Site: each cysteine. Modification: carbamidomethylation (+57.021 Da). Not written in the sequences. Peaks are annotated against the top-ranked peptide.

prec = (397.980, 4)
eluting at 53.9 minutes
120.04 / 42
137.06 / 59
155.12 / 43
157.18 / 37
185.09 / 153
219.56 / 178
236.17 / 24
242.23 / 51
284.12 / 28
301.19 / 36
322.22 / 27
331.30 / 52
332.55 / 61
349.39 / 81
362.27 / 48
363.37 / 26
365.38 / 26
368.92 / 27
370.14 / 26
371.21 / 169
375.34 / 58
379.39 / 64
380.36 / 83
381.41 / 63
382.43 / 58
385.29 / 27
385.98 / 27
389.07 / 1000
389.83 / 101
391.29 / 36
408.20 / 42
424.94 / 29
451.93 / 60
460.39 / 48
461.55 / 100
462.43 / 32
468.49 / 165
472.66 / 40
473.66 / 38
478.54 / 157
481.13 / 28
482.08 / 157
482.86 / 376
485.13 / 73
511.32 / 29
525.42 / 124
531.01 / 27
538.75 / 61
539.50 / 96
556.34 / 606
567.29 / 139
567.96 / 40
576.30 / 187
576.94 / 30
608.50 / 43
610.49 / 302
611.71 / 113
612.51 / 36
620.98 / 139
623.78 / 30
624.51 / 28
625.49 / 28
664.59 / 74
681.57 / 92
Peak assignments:
| m/z | ion |
|---|---|
| 664.59 | y5 |
| 482.86 | y7++ |
| 556.34 | y8++ |
| 620.98 | y9++ |
| 236.17 | b2 |
| 349.39 | b3 |
| 478.54 | b4 |
| 625.49 | b5 |
| 576.30 | b9++ |
| 461.55 | b4-NH3 |
| 567.29 | y4 or b9-H2O++ |
| 462.43 | b4-NH3 iso1 |
Leading candidate: K(+8)VLEFYHPEFK(+8)K(+8)
Estimated probability: 99%
PTMs: a heavy SILAC label on K1, a heavy SILAC label on K11 and a heavy SILAC label on K12; Molecular formula: C59[13C]18H113N11[15N]6O18; Calculated mass: 1587.8875 Da; Intensity explained: 31%; Bonds covered: 6 of 11; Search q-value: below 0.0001; Measured neutral mass: 1587.891 Da

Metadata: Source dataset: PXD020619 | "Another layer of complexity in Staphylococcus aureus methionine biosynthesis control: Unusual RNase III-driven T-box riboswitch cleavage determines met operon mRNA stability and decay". The sample derives from Staphylococcus aureus subsp. aureus str. Newman. Cleavage enzyme: trypsin. Fragmentation by CID. Fragment tolerance: 0.5 m/z.